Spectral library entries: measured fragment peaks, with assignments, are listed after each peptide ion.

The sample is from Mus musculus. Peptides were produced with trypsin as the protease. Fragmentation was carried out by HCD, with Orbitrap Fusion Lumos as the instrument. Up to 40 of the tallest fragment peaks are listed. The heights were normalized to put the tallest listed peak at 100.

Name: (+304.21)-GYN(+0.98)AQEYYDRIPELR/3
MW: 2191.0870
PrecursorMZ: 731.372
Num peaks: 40
110.071 16
136.076 15 imm Y
175.119 35 y1
178.263 23
230.170 12
288.204 63 y2
305.215 9 tag ion
323.226 8
392.246 23 y6++
451.322 13
495.275 14
514.299 17 y4
525.301 6 b2
552.317 6
612.823 14 y9++
627.383 10 y5
640.326 23 b3
666.413 7
711.364 12 b4
739.395 9
766.459 7 y6-NH3
776.893 100 y12++
783.363 9 b10++
783.487 8 y6
811.405 8
834.406 13 y13++
839.421 6 b5
852.485 16
881.483 7 y7-NH3
938.958 9
952.956 28 b13++
968.462 10 b6
990.547 6
1007.970 6
1009.486 8
1016.481 16
1017.987 26
1044.551 8 y8-NH3
1207.614 7 y9-NH3
1265.586 10
Certainty: confident

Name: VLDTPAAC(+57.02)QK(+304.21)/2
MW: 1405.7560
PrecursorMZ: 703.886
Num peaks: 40
110.071 14
141.102 18 PA-CO internal
169.097 39 PA internal
175.119 27
178.053 13
178.255 25
178.265 47
185.165 58 a2
210.025 42
213.160 46 b2
217.082 29 DT internal
230.170 25
232.177 15
240.134 31 PAA internal
249.988 9
304.162 10
305.214 20 tag ion
328.187 32 b3
330.167 11 LDT internal
360.981 11
370.209 20
388.286 25
400.164 9 PAAC(+57.02) internal
429.233 10 b4
451.320 96 y1
489.772 75 y6++
540.296 11 y7++
562.352 23 y2-NH3
579.379 66 y2
608.096 11
739.410 95 y3
751.373 17
810.447 82 y4
818.404 10
852.420 9
881.483 44 y5
959.455 21
978.537 100 y6
1079.581 8 y7
1194.611 10 y8
Certainty: confident

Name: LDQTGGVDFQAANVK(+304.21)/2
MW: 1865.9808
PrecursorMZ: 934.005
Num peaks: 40
101.071 13 imm Q
175.119 7
178.258 8
212.103 8 QT-H2O internal
213.087 6
216.098 9 TGG internal
229.119 10 b2
230.113 7 QT internal
230.171 14
244.093 12 DQ internal
272.125 5 GVD internal
276.134 6 FQ internal
287.172 8
305.215 16 tag ion
315.167 6 TGGV internal
327.130 15
329.146 8 GGVD internal
357.177 10 b3
388.288 11
390.304 6
391.161 6 DFQ internal
398.203 12
418.299 7
426.198 7
430.192 8
451.320 100 y1
540.243 8
541.227 5
550.389 39 y2
664.432 43 y3
735.470 45 y4
806.507 46 y5
917.543 9 y6-NH3
1081.632 8 y7
1082.636 9 y7 13C
1196.661 11 y8
1197.664 16 y8 13C
1450.642 6
1710.813 7
1711.816 9
Certainty: fairly confident

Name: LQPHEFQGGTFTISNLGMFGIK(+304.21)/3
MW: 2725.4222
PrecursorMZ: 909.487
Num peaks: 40
120.081 25 imm F
178.262 26
187.144 8
202.082 8 SN internal
207.124 5 PH-CO internal
225.123 6 b2-NH3
228.134 6 NL internal
230.171 14
231.113 5
235.119 22 PH internal
242.150 19 b2
305.215 9 tag ion
315.166 8 ISN internal
348.257 9
364.162 12 PHE internal
388.288 6
451.321 100 y1
511.231 6 PHEF internal
539.260 5 b10-H2O++
542.747 7
564.404 21 y2
605.305 6 b5
621.427 73 y3
639.290 11 PHEFQ internal
663.321 8 b12-H2O++
752.374 7 b6
758.789 6
768.496 46 y4
836.370 8
854.379 7
880.425 7 b7
899.534 11 y5
956.558 40 y6
1001.451 5
1069.642 6 y7
1084.486 18
1095.521 8 b10
1102.501 5
1242.603 7 b11
1325.632 9 b12-H2O
Certainty: confident

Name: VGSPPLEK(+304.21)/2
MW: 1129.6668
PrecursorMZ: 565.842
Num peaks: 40
110.071 1
139.087 2 b2-H2O
157.097 10 b2
167.082 2 SP-H2O internal
183.149 9 PL-CO internal
185.092 4 SP internal
195.113 2 PP internal
211.144 7 PL internal
224.103 1
226.119 3 b3-H2O
230.171 3
244.130 3 b3
264.135 4 SPP-H2O internal
266.150 1
282.145 1 SPP internal
305.215 3 tag ion
308.197 3 PPL internal
311.172 1
340.187 2 PLE internal
341.182 2 b4
347.227 1
386.748 2 y4-H2O++
388.288 3
395.754 33 y4++
435.276 1 y5-H2O++
437.240 4 PPLE internal
444.280 100 y5++
451.320 22 y1
455.251 3
478.792 1 y6-H2O++
562.353 4 y2-H2O
580.364 32 y2
693.448 21 y3
727.417 3
729.428 2
730.428 2
731.431 3
732.438 5
790.501 48 y4
887.553 4 y5
Certainty: confident